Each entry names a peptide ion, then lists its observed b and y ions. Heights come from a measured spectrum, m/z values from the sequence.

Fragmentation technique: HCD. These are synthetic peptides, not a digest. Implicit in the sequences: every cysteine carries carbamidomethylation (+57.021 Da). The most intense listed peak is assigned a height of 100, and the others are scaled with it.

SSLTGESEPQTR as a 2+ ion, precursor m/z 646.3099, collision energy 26
- [175.071, 12] "b2"
- [175.119, 5] "y1"
- [276.167, 5] "y2"
- [288.155, 18] "b3"
- [389.203, 44] "b4"
- [404.225, 2] "y3"
- [423.701, 1] "y7²⁺"
- [446.225, 6] "b5"
- [452.212, 1] "y8²⁺"
- [501.278, 87] "y4"
- [502.736, 28] "y9²⁺"
- [559.278, 30] "y10²⁺"
- [575.267, 10] "b6"
- [602.794, 3] "y11²⁺"
- [630.321, 24] "y5"
- [662.299, 4] "b7"
- [717.353, 64] "y6"
- [791.342, 6] "b8"
- [846.395, 26] "y7"
- [903.417, 100] "y8"
- [1004.464, 67] "y9"
- [1016.453, 1] "b10"
- [1117.548, 5] "y10"

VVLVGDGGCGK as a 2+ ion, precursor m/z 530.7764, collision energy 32
- [147.113, 2] "y1"
- [199.144, 73] "b2"
- [204.134, 4] "y2"
- [312.228, 32] "b3"
- [364.165, 7] "y3"
- [375.166, 1] "y8²⁺"
- [411.297, 2] "b4"
- [421.186, 5] "y4"
- [478.208, 27] "y5"
- [593.235, 12] "y6"
- [650.256, 100] "y7"
- [749.325, 59] "y8"
- [862.409, 75] "y9"
- [961.477, 5] "y10"

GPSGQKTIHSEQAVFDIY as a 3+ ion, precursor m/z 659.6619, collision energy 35
- [155.081, 7] "b2"
- [182.081, 70] "y1"
- [242.114, 5] "b3"
- [295.165, 8] "y2"
- [427.194, 5] "b5"
- [453.743, 4] "b9²⁺"
- [497.259, 4] "b10²⁺"
- [555.289, 4] "b6"
- [561.781, 18] "b11²⁺"
- [625.810, 51] "b12²⁺"
- [656.329, 2] "y5"
- [656.336, 2] "b7"
- [661.325, 100] "y11²⁺"
- [661.328, 100] "b13²⁺"
- [710.863, 39] "b14²⁺"
- [769.420, 6] "b8"
- [784.397, 6] "b15²⁺"
- [841.910, 35] "b16²⁺"
- [898.452, 3] "b17²⁺"
- [906.479, 10] "b9"
- [993.511, 3] "b10"
- [1122.554, 6] "b11"
- [1250.612, 4] "b12"

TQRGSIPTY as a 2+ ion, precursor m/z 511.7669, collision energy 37
- [182.081, 34] "y1"
- [222.122, 1] "b4²⁺"
- [230.114, 4] "b2"
- [265.638, 1] "b5²⁺"
- [283.129, 27] "y2"
- [370.706, 2] "b7²⁺"
- [380.182, 27] "y3"
- [386.215, 9] "b3"
- [397.214, 1] "y7²⁺"
- [421.230, 1] "b8²⁺"
- [443.236, 2] "b4"
- [493.266, 1] "y4"
- [530.268, 50] "b5"
- [643.352, 100] "b6"
- [740.405, 1] "b7"
- [793.420, 2] "y7"
- [841.453, 10] "b8"